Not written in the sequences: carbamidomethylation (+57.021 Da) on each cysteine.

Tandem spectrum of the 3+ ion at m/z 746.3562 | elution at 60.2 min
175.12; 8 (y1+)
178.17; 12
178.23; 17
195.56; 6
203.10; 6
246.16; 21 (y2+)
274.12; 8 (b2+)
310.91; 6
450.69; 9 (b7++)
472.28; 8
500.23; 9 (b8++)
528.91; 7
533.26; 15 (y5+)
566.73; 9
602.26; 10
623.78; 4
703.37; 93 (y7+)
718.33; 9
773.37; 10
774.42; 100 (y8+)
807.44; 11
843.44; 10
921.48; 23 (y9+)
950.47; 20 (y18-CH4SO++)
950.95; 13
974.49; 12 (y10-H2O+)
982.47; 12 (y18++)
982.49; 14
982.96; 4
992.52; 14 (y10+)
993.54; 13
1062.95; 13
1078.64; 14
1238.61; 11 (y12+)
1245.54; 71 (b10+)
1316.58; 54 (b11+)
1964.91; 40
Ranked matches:
1) ICM[Oxidation]LDNHVVM[Oxidation]AFAGLTADAR (very high)
Modified residues: oxidation on M3 and oxidation on M10
Formula: C94H153N27O30S3
Monoisotopic mass: 2236.0439 Da
Precursor mass error: +1.3 ppm
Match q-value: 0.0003
Protein's organism: Drosophila melanogaster
Stretches of unproven order: I1-C2, M3-H7, V9-M10, G14-L15, T16-D18

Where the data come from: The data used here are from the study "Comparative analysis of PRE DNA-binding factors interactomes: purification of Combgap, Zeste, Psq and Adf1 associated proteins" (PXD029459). The sample material stems from Drosophila melanogaster. Sample details: strain: S2 cells; material: nuclear extract; extract: immunoprecipitation eluate. Enzyme: trypsin. The measurements were made on Orbitrap Fusion Lumos.